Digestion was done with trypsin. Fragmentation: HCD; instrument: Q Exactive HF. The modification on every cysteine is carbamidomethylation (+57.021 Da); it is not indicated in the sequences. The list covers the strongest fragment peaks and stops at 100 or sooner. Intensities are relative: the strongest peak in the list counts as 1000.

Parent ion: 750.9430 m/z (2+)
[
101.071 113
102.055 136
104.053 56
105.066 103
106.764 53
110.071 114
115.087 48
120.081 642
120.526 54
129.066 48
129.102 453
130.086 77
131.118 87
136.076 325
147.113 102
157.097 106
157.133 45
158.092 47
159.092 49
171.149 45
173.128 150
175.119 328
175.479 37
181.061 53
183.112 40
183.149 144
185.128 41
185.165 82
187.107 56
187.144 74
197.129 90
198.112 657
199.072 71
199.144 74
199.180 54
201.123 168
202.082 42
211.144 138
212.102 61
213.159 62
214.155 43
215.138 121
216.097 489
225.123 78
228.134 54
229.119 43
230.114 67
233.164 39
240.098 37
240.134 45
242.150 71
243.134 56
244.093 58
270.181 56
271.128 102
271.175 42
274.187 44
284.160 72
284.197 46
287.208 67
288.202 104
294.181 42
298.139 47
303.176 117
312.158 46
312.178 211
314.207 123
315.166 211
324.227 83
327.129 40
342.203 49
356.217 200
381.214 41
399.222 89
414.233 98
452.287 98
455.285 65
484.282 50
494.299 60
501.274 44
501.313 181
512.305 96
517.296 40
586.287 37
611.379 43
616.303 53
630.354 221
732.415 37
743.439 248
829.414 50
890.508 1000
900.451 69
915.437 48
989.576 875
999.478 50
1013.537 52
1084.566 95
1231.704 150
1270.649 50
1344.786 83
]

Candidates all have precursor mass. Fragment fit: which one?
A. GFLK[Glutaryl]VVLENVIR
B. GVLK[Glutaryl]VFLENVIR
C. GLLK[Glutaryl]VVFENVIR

(B)

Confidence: 0.90
Peaks accounted for:
mz,ion
102.055,imm E
120.081,imm F
129.102,a2
157.097,b2
158.092,y1-NH3
175.119,y1
270.181,b3
271.175,y2-NH3
288.202,y2
455.285,internal VLK[Glutaryl]
484.282,y4-NH3
494.299,b4-H2O
501.313,y4
512.305,b4
611.379,b5
630.354,y5
743.439,y6
890.508,y7
989.576,y8
1231.704,y9
1344.786,y10